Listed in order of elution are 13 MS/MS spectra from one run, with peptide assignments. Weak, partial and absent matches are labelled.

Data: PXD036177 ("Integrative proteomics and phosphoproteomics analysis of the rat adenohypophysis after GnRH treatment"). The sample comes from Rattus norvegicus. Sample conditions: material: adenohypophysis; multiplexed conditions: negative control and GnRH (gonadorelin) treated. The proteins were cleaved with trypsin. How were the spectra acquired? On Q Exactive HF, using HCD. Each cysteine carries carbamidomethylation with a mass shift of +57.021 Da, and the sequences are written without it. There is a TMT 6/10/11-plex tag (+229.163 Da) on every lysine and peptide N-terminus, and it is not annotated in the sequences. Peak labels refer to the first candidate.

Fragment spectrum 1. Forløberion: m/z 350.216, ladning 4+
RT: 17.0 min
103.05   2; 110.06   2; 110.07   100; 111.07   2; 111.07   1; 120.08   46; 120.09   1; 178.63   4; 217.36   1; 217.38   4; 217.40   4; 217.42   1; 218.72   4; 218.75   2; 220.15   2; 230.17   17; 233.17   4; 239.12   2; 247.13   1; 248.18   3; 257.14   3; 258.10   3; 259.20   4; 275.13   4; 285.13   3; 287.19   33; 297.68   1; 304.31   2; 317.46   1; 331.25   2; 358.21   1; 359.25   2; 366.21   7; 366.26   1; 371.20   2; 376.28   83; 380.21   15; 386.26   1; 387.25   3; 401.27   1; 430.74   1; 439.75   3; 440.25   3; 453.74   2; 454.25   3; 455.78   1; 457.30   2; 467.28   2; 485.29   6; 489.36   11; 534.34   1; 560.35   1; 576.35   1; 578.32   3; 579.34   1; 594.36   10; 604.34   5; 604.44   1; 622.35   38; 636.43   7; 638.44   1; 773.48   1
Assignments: 110.07: Imm-H | 120.08: Imm-F | 230.17: cleaved tag | 239.12: internal-TH | 247.13: internal-HH-28 | 257.14: internal-HF-28 | 259.20: a1 | 275.13: internal-HH | 285.13: internal-HF | 287.19: b1 | 359.25: y1-17 | 371.20: b5-18(2+) | 376.28: y1 | 380.21: b5(2+) | 387.25: y4(2+) | 453.74: b6(2+) | 454.25: b6(2+)+i | 455.78: y5(2+) | 457.30: a3 | 467.28: b3-18 | 485.29: b3 | 489.36: y2 | 594.36: a4 | 604.34: b4-18 | 622.35: b4 | 636.43: y3 | 773.48: y4
Peptide call: GPTHHFIK selected as M+3 (99%)

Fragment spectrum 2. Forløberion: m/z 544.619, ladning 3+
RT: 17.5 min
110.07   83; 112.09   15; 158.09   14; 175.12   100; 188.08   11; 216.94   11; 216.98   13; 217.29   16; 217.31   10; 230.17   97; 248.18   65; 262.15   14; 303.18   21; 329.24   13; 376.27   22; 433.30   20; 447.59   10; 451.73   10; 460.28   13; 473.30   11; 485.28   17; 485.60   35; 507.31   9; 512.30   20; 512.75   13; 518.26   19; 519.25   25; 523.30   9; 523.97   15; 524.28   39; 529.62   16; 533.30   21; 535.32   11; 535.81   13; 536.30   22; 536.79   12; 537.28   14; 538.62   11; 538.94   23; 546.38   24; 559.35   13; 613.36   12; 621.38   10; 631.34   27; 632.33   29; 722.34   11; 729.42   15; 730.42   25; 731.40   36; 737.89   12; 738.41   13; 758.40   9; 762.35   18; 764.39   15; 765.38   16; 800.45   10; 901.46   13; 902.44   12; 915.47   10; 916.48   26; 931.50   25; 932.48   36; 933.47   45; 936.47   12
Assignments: 110.07: Imm-H | 230.17: cleaved tag | 519.25: b2 | 538.62: prec-18(3+) | 538.94: prec-17(3+) | 613.36: b6(2+) | 632.33: b3 | 731.40: b4 | 764.39: y4 | 901.46: y5
Peptide call: CQ[Deamidated]IVHKNNC (35%); else CQIVHKNN[Deamidated]C (5%); else something else (60%)
The fragments leave the site open.

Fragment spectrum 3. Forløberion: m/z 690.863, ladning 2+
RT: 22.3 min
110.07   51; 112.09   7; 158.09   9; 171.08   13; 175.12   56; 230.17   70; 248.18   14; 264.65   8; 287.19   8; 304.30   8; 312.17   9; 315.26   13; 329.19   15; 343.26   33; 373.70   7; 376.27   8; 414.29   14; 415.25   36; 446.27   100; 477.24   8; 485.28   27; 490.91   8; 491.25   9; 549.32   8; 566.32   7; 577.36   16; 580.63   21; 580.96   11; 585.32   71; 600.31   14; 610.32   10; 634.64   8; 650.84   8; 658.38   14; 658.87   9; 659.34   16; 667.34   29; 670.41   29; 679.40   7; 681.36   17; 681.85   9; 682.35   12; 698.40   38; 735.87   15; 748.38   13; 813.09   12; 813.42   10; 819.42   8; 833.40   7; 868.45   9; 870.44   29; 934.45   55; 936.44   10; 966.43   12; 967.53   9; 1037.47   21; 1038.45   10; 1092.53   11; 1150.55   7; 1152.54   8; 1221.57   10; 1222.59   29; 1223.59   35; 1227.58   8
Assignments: 112.09: Imm-R-17 | 158.09: y1-17 | 175.12: y1 | 230.17: cleaved tag | 315.26: a1 | 343.26: b1 | 414.29: b2 | 446.27: y4 | 681.36: prec-18(2+) | 681.85: prec-17(2+) | 682.35: prec-17(2+)+i | 748.38: b5 | 819.42: b6 | 934.45: b7 | 966.43: y9 | 1037.47: y10 | 1092.53: b9
Peptide call: LASCSADGTIR selected as M+1 (99%)

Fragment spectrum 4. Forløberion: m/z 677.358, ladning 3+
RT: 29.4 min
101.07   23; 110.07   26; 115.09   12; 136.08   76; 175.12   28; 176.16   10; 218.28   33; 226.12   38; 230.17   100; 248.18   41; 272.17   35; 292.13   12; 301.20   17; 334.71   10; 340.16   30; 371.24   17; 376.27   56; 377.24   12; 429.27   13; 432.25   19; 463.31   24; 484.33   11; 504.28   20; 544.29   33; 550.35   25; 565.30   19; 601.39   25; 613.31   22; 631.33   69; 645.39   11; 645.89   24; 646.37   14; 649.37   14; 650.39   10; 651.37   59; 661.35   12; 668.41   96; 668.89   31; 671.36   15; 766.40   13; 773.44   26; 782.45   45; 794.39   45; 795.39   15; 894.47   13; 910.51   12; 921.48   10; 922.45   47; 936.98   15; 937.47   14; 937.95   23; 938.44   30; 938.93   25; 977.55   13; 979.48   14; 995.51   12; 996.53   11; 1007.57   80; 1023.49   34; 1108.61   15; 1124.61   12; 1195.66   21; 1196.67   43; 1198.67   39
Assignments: 101.07: Imm-Q | 136.08: Imm-Y | 175.12: y1 | 226.12: internal-PQ | 230.17: cleaved tag | 272.17: y2 | 292.13: internal-YQ | 301.20: b1 | 334.71: y6(2+) | 340.16: internal-PQN | 371.24: y3 | 429.27: b2 | 484.33: y4 | 504.28: y9(2+) | 544.29: b3 | 613.31: b4-18 | 631.33: b4 | 668.41: y6 | 671.36: prec-18(3+) | 766.40: a5 | 782.45: y7 | 794.39: b5 | 910.51: y8 | 922.45: b6 | 995.51: a7 | 1007.57: y9 | 1023.49: b7 | 1108.61: y10
Peptide call: AQDSYQTPQNPSIVPR (99%)

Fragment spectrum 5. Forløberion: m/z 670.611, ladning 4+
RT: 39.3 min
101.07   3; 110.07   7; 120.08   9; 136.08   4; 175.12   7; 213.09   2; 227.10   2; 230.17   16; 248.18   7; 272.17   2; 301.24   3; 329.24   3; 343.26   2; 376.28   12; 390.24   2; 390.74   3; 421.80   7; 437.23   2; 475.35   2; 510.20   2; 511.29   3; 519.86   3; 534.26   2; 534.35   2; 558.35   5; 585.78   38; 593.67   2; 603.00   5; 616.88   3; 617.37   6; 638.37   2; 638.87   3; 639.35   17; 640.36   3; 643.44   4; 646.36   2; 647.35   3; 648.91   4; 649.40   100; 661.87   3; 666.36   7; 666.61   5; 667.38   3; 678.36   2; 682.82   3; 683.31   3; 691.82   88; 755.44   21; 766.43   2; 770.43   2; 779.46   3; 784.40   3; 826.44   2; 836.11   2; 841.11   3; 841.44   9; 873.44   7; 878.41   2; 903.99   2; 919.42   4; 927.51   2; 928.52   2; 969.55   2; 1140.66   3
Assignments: 101.07: Imm-Q | 120.08: Imm-F | 175.12: y1 | 213.09: internal-DP | 227.10: internal-PE | 230.17: cleaved tag | 301.24: a1 | 329.24: b1 | 421.80: b4(2+) | 437.23: y9(2+) | 510.20: internal-PD[Cation:Na]FQ | 519.86: b6(2+) | 534.26: y6 | 647.35: y7 | 649.40: b9(2+) | 682.82: y13-18(2+) | 683.31: y13-17(2+) | 691.82: y13(2+) | 766.43: b11(2+) | 784.40: y21(3+) | 873.44: y9 | 903.99: b13(2+) | 919.42: y18(2+)
Peptide call: VGVKPVGSDPDFQPELSGAGSR and a sodium ion in place of a proton (+21.982 Da), position not fixed by the fragments (40%); else something else (60%)

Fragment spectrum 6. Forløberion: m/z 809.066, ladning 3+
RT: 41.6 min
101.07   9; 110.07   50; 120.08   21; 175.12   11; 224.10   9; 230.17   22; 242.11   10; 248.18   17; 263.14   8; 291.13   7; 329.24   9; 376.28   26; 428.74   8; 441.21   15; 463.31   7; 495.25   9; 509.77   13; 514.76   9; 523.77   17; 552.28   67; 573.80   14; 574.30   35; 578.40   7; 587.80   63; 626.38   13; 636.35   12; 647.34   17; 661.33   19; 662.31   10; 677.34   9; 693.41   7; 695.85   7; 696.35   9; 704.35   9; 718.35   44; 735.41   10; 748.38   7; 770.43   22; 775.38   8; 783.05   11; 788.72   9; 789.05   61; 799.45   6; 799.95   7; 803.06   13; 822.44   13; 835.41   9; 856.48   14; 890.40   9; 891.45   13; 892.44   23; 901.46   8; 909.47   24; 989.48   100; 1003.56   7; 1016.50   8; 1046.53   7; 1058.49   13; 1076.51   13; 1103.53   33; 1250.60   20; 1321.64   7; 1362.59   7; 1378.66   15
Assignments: 110.07: Imm-H | 120.08: Imm-F | 175.12: y1 | 224.10: internal-PGS-18 | 230.17: cleaved tag | 242.11: internal-PGS | 329.24: b1 | 495.25: y10(2+) | 514.76: b7-18(2+) | 523.77: b7(2+) | 552.28: b8(2+) | 587.80: b9(2+) | 661.33: b10(2+) | 677.34: y6 | 718.35: b11(2+) | 735.41: b4 | 748.38: y7 | 803.06: prec-17(3+) | 822.44: b5 | 835.41: y8 | 892.44: y9 | 909.47: b6 | 989.48: y10 | 1046.53: b7 | 1250.60: y12 | 1378.66: y14
Peptide call: VFCVSSHGAFNPGSAACLASR selected as M+1 (99%)

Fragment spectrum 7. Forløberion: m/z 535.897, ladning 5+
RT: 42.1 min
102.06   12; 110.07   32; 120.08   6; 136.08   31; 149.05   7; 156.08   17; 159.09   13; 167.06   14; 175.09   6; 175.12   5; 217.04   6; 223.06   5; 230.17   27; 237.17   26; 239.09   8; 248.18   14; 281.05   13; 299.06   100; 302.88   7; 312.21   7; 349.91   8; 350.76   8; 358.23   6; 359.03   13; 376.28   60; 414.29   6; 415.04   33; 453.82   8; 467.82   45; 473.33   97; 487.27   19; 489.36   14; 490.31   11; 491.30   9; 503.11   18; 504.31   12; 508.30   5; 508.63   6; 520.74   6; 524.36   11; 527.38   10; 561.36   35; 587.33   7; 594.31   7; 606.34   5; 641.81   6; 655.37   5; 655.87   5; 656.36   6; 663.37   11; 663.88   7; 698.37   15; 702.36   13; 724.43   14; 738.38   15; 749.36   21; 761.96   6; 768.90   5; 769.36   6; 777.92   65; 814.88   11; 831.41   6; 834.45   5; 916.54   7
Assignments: 102.06: Imm-E | 110.07: Imm-H | 159.09: Imm-W | 230.17: cleaved tag | 312.21: b4(3+) | 349.91: b5(3+) | 350.76: b2(2+) | 376.28: y1 | 467.82: b4(2+) | 491.30: y2 | 508.30: b9(3+) | 508.63: b9(3+)+i | 520.74: y6(2+) | 524.36: b5(2+) | 641.81: y8(2+) | 749.36: y10(2+) | 814.88: y11(2+)
Peptide call: IKPHLMSQELPEDWDK + a sodium ion in place of a proton (+21.982 Da) (site open) (90%)

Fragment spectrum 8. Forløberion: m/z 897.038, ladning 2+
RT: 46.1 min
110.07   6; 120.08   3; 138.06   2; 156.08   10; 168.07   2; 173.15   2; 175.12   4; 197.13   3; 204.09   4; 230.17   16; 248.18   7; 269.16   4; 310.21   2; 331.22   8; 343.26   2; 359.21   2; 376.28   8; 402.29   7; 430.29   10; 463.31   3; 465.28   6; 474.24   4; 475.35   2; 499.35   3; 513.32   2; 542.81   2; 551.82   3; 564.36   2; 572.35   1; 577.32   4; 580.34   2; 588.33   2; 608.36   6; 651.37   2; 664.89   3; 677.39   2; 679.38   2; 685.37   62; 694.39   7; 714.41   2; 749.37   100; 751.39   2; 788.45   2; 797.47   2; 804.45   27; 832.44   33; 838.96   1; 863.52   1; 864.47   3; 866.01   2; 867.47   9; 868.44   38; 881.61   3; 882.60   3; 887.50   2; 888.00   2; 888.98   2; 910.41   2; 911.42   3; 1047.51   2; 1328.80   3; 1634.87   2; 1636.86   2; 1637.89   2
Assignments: 110.07: Imm-H | 156.08: y1 | 230.17: cleaved tag | 269.16: y2 | 465.28: y4 | 542.81: b9-18(2+) | 551.82: b9(2+) | 580.34: b4 | 608.36: b10(2+) | 664.89: b11(2+) | 694.39: b5 | 1328.80: b11
Peptide call: AAHANPPTLLLPVIH (75%); else something else (25%)

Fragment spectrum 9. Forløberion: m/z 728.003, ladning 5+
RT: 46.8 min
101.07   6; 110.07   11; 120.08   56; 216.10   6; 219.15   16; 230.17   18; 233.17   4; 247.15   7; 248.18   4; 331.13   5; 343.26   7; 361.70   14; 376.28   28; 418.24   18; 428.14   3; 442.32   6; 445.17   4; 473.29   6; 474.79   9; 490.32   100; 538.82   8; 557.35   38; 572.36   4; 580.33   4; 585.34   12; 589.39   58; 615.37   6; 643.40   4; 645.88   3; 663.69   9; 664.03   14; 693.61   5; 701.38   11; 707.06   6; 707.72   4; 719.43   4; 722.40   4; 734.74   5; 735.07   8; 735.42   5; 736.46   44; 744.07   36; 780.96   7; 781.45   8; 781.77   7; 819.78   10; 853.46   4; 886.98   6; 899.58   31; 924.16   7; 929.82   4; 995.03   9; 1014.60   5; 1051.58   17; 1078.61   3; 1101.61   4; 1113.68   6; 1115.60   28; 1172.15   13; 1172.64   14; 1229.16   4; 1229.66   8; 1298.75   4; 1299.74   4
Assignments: 101.07: Imm-Q | 110.07: Imm-H | 120.08: Imm-F | 216.10: internal-NT | 219.15: internal-FV-28 | 230.17: cleaved tag | 247.15: internal-FV | 331.13: internal-TGN[Deamidated]G | 361.70: b4(2+) | 376.28: y1 | 418.24: b5(2+) | 473.29: y2-17 | 474.79: b6(2+) | 490.32: y2 | 538.82: b7(2+) | 572.36: y3-17 | 580.33: b8-18(2+) | 585.34: b3 | 589.39: y3 | 645.88: b9(2+) | 663.69: b15(3+) | 664.03: b15(3+)+i | 701.38: b16(3+) | 719.43: y4-17 | 722.40: b4 | 736.46: y4 | 744.07: b17(3+) | 780.96: b11(2+) | 781.77: b18(3+) | 819.78: b19(3+) | 853.46: b20(3+) | 886.98: b13(2+) | 929.82: b23(3+) | 995.03: b15(2+) | 1051.58: b16(2+) | 1078.61: y8 | 1115.60: b17(2+) | 1172.15: b18(2+) | 1229.16: b19(2+) | 1229.66: b19(2+)+i
Peptide call: AFHHLLQTLNRPDSELQLNTGN[Deamidated]GLFVNK (85%); else AFHHLLQTLNRPDSELQLN[Deamidated]TGNGLFVNK (10%)
The fragments leave the site open.

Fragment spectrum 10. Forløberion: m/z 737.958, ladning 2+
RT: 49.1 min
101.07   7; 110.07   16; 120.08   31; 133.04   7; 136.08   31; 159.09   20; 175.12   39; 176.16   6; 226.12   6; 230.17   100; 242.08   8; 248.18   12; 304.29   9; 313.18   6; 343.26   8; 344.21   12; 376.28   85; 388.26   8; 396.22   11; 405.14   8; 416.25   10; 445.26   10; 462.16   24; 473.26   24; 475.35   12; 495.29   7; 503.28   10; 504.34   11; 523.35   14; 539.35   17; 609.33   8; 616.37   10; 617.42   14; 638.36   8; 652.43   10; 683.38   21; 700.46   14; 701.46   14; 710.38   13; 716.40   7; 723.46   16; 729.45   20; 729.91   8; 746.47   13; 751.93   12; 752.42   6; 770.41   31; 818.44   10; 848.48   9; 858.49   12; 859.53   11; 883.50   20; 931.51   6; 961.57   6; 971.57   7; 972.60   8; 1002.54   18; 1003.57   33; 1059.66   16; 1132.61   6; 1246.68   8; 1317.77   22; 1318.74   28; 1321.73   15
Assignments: 101.07: Imm-Q | 159.09: Imm-W | 230.17: cleaved tag | 376.28: y1 | 388.26: a1 | 416.25: b1 | 503.28: b2 | 504.34: y2 | 616.37: b3 | 617.42: y3 | 701.46: a4 | 729.45: b4 | 746.47: y4 | 858.49: b5 | 859.53: y5 | 971.57: b6 | 1059.66: y7
Peptide call: WSLLELQK (99%)

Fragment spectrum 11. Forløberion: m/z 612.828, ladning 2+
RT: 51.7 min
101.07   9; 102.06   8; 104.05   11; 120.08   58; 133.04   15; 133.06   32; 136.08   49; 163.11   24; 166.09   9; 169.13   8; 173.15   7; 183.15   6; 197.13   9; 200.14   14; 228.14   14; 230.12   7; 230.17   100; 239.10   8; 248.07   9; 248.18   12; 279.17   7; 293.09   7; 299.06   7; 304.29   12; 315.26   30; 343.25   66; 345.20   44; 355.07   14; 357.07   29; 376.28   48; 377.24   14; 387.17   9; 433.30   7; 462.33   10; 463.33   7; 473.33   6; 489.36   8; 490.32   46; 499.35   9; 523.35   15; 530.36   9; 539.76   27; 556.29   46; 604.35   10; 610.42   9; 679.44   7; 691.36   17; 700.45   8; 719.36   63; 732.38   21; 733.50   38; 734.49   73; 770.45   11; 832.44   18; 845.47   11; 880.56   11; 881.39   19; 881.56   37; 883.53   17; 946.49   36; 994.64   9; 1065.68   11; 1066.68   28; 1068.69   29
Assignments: 120.08: Imm-F | 136.08: Imm-Y | 166.09: y1 | 230.17: cleaved tag | 279.17: y2 | 345.20: b1 | 556.29: b3 | 691.36: a4 | 719.36: b4 | 832.44: b5 | 946.49: b6
Peptide call: DPNYLNLF (99%)

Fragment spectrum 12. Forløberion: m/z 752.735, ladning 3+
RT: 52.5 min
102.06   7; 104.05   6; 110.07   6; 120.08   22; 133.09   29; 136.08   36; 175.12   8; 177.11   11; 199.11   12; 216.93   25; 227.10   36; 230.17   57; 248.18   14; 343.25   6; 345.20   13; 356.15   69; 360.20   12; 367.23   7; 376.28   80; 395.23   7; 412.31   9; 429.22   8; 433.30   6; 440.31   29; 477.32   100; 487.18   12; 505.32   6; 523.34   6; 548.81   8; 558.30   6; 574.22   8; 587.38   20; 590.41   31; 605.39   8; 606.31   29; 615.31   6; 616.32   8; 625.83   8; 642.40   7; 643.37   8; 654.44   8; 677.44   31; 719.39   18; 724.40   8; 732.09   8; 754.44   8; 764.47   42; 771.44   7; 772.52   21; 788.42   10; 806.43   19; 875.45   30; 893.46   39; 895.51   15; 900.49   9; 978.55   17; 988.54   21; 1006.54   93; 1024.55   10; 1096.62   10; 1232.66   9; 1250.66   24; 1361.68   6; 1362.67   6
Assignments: 102.06: Imm-E | 104.05: Imm-M | 120.08: Imm-F | 199.11: internal-PE-28 | 227.10: internal-PE | 230.17: cleaved tag | 345.20: b1 | 356.15: internal-PEE | 376.28: y1 | 477.32: y2 | 487.18: internal-PEEM | 574.22: internal-PEEMS | 590.41: y3 | 606.31: b3 | 625.83: y9(2+) | 677.44: y4 | 719.39: b4 | 764.47: y5 | 788.42: b5-18 | 806.43: b5 | 875.45: b6-18 | 893.46: b6 | 895.51: y6 | 978.55: a7 | 988.54: b7-18 | 1006.54: b7 | 1024.55: y7 | 1250.66: y9 | 1361.68: b10
Peptide call: N[Deamidated]NFLSSLPEEMSSLTK (95%)

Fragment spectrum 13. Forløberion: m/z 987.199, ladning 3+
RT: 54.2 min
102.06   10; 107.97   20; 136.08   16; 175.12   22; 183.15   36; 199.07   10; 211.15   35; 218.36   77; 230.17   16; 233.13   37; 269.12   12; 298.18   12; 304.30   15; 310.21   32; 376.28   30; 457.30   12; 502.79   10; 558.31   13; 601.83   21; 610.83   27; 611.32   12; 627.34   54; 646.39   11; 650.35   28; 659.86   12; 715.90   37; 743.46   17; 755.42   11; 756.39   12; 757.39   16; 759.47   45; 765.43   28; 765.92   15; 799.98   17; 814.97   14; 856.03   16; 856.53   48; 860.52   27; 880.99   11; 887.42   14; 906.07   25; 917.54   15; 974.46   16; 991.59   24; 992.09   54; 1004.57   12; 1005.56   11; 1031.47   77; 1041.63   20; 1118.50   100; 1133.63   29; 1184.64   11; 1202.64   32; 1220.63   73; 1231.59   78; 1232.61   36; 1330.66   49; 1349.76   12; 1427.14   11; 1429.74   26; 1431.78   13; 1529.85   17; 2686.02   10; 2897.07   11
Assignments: 102.06: Imm-E | 175.12: y1 | 183.15: internal-PI-28 | 211.15: internal-PI | 230.17: cleaved tag | 298.18: internal-SPI | 310.21: internal-PIV | 627.34: y5 | 646.39: b4 | 756.39: y6 | 759.47: b5 | 860.52: b6 | 887.42: y7 | 917.54: b7 | 974.46: y8 | 1004.57: b8 | 1031.47: y9 | 1118.50: y10 | 1133.63: b9 | 1202.64: b10-18 | 1220.63: b10 | 1231.59: y11 | 1330.66: y12 | 1429.74: y13 | 1529.85: b13
Peptide call: GLM[Oxidation]VITGSESPIVVVLSGSMEPAFHR selected as M+1 (90%)